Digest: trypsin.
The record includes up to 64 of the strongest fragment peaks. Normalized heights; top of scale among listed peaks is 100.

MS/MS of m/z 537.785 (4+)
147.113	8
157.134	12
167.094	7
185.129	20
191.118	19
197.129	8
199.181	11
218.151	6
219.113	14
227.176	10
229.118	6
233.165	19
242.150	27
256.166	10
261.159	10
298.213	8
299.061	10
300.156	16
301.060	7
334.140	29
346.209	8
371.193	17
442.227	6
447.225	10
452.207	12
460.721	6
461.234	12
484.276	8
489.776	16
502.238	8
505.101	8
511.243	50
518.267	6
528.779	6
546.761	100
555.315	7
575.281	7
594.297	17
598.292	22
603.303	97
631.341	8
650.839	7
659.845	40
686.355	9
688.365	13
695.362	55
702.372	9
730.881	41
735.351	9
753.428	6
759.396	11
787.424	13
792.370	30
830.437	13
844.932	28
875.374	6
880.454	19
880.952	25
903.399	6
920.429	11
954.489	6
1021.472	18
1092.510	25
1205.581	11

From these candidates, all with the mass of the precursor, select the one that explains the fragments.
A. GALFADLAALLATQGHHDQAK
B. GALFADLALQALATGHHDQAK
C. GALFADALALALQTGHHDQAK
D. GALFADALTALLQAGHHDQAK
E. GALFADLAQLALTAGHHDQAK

GALFADLAALLATQGHHDQAK, listed as A. Series b and y, matched ions: 25 for A, 16 for B, 20 for C, 14 for D and 17 for E.

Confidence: almost certain
Peak annotations: [(147.113, "y1"), (157.134, "internal AL-CO"), (185.129, "internal AL"), (191.118, "internal FA-CO"), (199.181, "internal LL-CO"), (218.151, "y2"), (219.113, "internal FA"), (227.176, "internal LL"), (229.118, "internal DL"), (233.165, "internal LF-CO"), (242.150, "b3"), (256.166, "internal LAA"), (261.159, "internal LF"), (298.213, "internal ALL"), (300.156, "internal ADL"), (334.140, "internal FAD"), (346.209, "y3"), (371.193, "internal ADLA"), (447.225, "internal LFAD"), (452.207, "y8-NH3^2+"), (460.721, "y8^2+"), (461.234, "y4"), (502.238, "y9-H2O^2+"), (511.243, "y9^2+"), (546.761, "y10^2+"), (575.281, "b6"), (594.297, "y11-H2O^2+"), (598.292, "y5"), (603.303, "y11^2+"), (650.839, "y12-H2O^2+"), (659.845, "y12^2+"), (686.355, "y13-H2O^2+"), (688.365, "b7"), (695.362, "y13^2+"), (730.881, "y14^2+"), (735.351, "y6"), (759.396, "b8"), (787.424, "y15^2+"), (792.370, "y7"), (830.437, "b9"), (844.932, "y16^2+"), (880.454, "y17^2+"), (880.952, "y17^2+ isotope"), (903.399, "y8-NH3"), (920.429, "y8"), (1021.472, "y9"), (1092.510, "y10")]